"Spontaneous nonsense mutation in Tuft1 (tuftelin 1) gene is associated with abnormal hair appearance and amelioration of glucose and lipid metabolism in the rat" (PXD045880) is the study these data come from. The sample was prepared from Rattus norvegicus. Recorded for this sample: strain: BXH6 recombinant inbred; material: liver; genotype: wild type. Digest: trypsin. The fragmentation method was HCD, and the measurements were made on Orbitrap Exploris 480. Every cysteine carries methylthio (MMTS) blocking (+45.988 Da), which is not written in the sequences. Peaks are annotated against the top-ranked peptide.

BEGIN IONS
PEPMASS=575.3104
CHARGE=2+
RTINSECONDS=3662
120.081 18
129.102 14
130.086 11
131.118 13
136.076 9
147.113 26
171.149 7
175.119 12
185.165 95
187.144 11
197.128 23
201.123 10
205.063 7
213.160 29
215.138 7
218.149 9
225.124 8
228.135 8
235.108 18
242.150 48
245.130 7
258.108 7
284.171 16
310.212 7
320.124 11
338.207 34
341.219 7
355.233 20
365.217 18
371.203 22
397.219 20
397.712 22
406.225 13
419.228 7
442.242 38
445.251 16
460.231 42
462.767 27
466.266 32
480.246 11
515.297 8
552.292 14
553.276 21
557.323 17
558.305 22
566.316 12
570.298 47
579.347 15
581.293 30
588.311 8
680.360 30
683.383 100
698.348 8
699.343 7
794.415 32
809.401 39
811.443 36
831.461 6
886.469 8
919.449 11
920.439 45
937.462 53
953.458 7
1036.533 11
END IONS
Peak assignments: 147.113 (y1 +K); 218.149 (y2 +A); 365.217 (y3 +F); 480.246 (y4 +D); 581.293 (y5 +T); 680.360 (y6 +V); 809.401 (y7 +E); 937.462 (y8 +Q); 1036.533 (y9 +V); 213.160 (b2 +LV); 341.219 (b3 +Q); 129.102 (y1-H2O); 130.086 (y1-NH3); 201.123 (y2-NH3); 919.449 (y8-H2O); 920.439 (y8-NH3); 460.231 (y8-H2O++); 185.165 (a2); 120.081 (imm(F))
Hits: {"LVQEVTDFAK": "very strong, 99%"}
PTMs: none | Chemical formula: C52H84N12O17 | Theoretical neutral mass: 1148.6077 Da | Explained intensity: 38% | Backbone bonds with an ion: 9 of 9 | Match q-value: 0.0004 | From protein: Albumin (Alb, P02770) | Observed mass: 1148.606 Da | Order not fixed by the main ion series: none